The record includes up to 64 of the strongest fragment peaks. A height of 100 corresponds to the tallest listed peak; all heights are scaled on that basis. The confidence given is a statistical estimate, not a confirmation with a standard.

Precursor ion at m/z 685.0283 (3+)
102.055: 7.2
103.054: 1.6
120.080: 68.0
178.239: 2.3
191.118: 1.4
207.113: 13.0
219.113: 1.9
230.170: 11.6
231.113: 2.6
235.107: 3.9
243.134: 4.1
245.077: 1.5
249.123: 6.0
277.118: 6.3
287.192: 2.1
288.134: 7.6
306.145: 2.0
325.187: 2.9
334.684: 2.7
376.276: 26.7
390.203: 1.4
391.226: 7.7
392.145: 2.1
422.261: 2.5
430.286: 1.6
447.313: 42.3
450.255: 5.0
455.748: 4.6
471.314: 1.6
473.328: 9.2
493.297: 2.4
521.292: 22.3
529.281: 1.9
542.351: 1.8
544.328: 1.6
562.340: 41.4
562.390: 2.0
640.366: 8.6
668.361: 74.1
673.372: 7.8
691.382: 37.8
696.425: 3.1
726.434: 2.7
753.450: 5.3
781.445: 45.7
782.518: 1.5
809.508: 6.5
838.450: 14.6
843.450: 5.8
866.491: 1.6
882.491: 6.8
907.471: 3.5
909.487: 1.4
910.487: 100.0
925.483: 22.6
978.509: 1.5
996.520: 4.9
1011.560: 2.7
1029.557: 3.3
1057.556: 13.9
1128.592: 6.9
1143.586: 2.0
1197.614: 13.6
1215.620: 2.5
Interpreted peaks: 376.276 (y1 +K[TMT6plex]), 447.313 (y2 +A), 562.340 (y3 +D), 691.382 (y4 +E), 838.450 (y5 +F), 925.483 (y6 +S), 996.520 (y7 +A), 1143.586 (y8 +F), 287.192 (b1 +[TMT6plex]-G), 450.255 (b2 +Y), 521.292 (b3 +A), 668.361 (b4 +F), 781.445 (b5 +I), 910.487 (b6 +E), 1057.556 (b7 +F), 1128.592 (b8 +A), 1215.620 (b9 +S), 430.286 (y2-NH3), 544.328 (y3-H2O), 673.372 (y4-H2O), 907.471 (y6-H2O), 978.509 (y7-H2O), 1197.614 (b9-H2O), 422.261 (a2), 493.297 (a3), 640.366 (a4), 753.450 (a5), 882.491 (a6), 1029.557 (a7), 191.118 (AF-CO internal), 207.113 (YA-CO internal), 219.113 (AF internal), 235.107 (YA internal), 243.134 (IE internal), 245.077 (ED internal), 249.123 (EF-CO internal), 277.118 (EF internal), 288.134 (FAS-H2O internal), 306.145 (FAS internal), 390.203 (FIE internal), 392.145 (FED internal), 102.055 (imm E), 120.080 (imm F), 230.170 (cleaved tag)
Peptide call: [TMT6plex]-GYAFIEFASFEDAK[TMT6plex] (99%)
Modifications: a TMT 6/10/11-plex tag on the N-terminus and a TMT 6/10/11-plex tag on K14; Theoretical neutral mass: 2052.0610 Da; Precursor error: +1.0 ppm; Share of listed intensity explained: 91%; Taxon: Felis catus; Precursor neutral mass: 2052.063 Da; Residues whose order the peaks leave open: none

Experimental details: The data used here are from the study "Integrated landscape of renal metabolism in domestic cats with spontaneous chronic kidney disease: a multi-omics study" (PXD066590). Organism of origin: Felis catus. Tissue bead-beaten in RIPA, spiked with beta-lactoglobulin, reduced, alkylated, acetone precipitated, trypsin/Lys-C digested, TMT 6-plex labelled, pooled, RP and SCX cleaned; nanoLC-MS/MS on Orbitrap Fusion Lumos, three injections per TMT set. Sample details: material: kidney medulla. Protein digestion was performed with trypsin. Measurements were performed with Orbitrap Fusion Lumos as the instrument.